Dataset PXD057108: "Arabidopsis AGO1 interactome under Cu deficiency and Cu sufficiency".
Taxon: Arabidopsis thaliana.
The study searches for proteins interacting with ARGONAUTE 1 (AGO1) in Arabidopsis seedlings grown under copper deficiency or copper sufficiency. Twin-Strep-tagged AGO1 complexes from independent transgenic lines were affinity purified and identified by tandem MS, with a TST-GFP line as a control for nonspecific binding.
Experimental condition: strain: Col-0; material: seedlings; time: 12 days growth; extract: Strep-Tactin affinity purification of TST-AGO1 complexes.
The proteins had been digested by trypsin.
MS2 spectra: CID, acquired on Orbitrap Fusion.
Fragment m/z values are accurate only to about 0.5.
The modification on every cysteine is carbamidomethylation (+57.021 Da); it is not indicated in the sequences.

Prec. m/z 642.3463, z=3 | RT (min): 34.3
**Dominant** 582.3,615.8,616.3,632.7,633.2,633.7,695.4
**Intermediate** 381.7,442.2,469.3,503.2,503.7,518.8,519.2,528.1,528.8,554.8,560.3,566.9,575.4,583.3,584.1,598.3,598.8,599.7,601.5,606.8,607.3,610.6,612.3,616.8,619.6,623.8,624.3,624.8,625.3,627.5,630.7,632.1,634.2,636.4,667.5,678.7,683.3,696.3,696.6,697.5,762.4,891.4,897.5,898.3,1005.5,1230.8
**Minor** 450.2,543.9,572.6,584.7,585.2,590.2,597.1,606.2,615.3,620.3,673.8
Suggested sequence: ARIQLIPQNEGDASKER
Probability: 99%
Also possible: -
Elemental formula: C80H137N27O28 | Calculated mass: 1924.0126 Da | Precursor mass error: +2.3 ppm | Matched intensity: 35% | Backbone bonds with an ion: 7 of 16 | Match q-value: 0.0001 | Neutral mass: 1924.017 Da | Order not shown by the fragments: A1-Q4, P7-Q8, G11-D12, S14-R17
Annotated peaks: 381.7 y7^2+, 469.3 b4, 503.2 y9^2+, 519.2 y4, 582.3 b5 or b10^2+, 590.2 y5, 606.8 y11-18^2+, 615.8 y11^2+, 667.5 a6, 695.4 b6, 696.3 b6 13C, 762.4 y7, 891.4 y8, 1005.5 y9